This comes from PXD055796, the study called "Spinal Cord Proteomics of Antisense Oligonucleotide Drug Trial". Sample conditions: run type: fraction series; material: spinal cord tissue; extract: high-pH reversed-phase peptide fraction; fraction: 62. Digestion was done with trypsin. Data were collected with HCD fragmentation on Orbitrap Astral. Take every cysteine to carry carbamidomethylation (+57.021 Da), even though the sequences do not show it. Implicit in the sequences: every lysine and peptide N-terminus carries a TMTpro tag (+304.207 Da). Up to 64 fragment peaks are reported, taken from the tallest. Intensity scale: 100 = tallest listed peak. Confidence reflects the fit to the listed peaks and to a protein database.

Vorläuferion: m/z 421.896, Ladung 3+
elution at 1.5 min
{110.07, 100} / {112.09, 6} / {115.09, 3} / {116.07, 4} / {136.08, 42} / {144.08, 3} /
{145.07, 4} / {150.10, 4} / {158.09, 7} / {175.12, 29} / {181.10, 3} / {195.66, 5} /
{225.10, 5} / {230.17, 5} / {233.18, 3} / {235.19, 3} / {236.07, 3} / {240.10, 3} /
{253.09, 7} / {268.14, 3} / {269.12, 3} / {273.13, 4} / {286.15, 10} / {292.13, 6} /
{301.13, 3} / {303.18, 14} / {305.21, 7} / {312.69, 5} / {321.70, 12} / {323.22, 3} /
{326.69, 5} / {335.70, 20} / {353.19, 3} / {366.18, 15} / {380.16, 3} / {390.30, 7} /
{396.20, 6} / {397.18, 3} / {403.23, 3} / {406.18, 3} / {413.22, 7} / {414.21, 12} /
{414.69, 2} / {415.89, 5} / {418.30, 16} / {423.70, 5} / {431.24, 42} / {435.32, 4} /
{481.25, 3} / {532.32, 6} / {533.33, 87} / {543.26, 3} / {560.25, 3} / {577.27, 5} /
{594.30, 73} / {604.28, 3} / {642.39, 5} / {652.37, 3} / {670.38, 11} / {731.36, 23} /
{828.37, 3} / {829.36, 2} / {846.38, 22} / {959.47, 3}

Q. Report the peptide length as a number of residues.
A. Residues: 7.

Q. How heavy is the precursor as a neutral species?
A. The value is 1262.666 Da, the product of (m/z − 1.00728) and 3.

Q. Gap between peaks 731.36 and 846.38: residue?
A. The distance between the peaks is 115.02, which fits the residue mass of aspartate (D), 115.03.

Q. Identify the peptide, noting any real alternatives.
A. IDHYQQR (0.99)

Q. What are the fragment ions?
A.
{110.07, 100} immonium H / {112.09, 6} immonium R-NH3 / {115.09, 3} none / {116.07, 4} none / {136.08, 42} immonium Y / {144.08, 3} none /
{145.07, 4} none / {150.10, 4} none / {158.09, 7} y1-NH3 / {175.12, 29} y1 / {181.10, 3} none / {195.66, 5} none /
{225.10, 5} internal-DH-CO / {230.17, 5} none / {233.18, 3} none / {235.19, 3} none / {236.07, 3} none / {240.10, 3} none /
{253.09, 7} internal-DH / {268.14, 3} none / {269.12, 3} none / {273.13, 4} internal-HY-CO / {286.15, 10} y2-NH3 / {292.13, 6} internal-YQ /
{301.13, 3} internal-HY / {303.18, 14} y2 / {305.21, 7} cleaved tag / {312.69, 5} none / {321.70, 12} none / {323.22, 3} none /
{326.69, 5} b3-H2O²⁺ / {335.70, 20} b3²⁺ / {353.19, 3} none / {366.18, 15} y5²⁺ / {380.16, 3} none / {390.30, 7} a1 /
{396.20, 6} none / {397.18, 3} none / {403.23, 3} none / {406.18, 3} none / {413.22, 7} y3-H2O / {414.21, 12} y3-NH3 /
{414.69, 2} y6-H2O²⁺ / {415.89, 5} prec-H2O³⁺ / {418.30, 16} b1 / {423.70, 5} y6²⁺ / {431.24, 42} y3 / {435.32, 4} none /
{481.25, 3} b5²⁺ / {532.32, 6} none / {533.33, 87} b2 / {543.26, 3} none / {560.25, 3} none / {577.27, 5} y4-NH3 /
{594.30, 73} y4 / {604.28, 3} none / {642.39, 5} a3 / {652.37, 3} b3-H2O / {670.38, 11} b3 / {731.36, 23} y5 /
{828.37, 3} y6-H2O / {829.36, 2} y6-NH3 / {846.38, 22} y6 / {959.47, 3} none

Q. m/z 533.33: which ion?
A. What appears at m/z 533.33 is b2, namely the first 2 residues (ID), charge 1+.

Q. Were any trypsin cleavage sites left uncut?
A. None.

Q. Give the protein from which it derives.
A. Disheveled-associated activator of morphogenesis 2 (DAAM2, Q86T65), residues 752 to 758.

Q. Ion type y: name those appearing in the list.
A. y1, y2, y3, y4, y5 and y6.